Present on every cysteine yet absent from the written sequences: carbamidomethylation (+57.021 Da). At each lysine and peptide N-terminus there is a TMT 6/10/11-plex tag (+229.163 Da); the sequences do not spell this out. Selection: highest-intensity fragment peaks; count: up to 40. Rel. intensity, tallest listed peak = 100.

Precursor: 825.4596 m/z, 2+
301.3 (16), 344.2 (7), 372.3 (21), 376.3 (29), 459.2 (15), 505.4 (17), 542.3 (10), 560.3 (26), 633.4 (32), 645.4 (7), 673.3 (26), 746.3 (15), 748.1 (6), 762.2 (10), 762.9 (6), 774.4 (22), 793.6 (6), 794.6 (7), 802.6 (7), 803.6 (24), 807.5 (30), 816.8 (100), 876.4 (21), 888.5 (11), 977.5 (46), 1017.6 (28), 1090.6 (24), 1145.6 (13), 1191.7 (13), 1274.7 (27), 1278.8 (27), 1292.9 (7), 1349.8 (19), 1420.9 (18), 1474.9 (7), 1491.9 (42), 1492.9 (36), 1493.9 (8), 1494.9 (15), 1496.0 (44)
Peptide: AASTLTNEQEK (firm)
Molecular formula: C64[13C]8H122N16[15N]2O25 | Monoisotopic mass: 1648.9038 Da | Protein match: DnaJ subfamily B member 14 (PAPYR_2472, A0ABQ8UPD2) | Position in protein: 97-107 | Measured neutral mass: 1648.905 Da
What each peak is: 376.3 [y1], 505.4 [y2], 633.4 [y3], 876.4 [y5], 977.5 [y6], 1090.6 [y7], 1191.7 [y8], 1278.8 [y9], 1349.8 [y10], 301.3 [b1], 372.3 [b2], 459.2 [b3], 560.3 [b4], 673.3 [b5], 774.4 [b6], 888.5 [b7], 1017.6 [b8], 1145.6 [b9], 1274.7 [b10], 542.3 [b4-H2O], 344.2 [a2], 645.4 [a5], 816.8 [precursor-H2O^2+]

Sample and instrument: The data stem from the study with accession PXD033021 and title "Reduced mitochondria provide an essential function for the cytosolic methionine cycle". Sampled organism(s): Paratrimastix pyriformis. Sample conditions: material: cells; tmt channels: differential centrifugation subcellular fractions (LOPIT). Proteolysis: trypsin. The instrument in this experiment was Orbitrap Fusion; ions were fragmented by CID. Fragment tolerance: 0.5 m/z.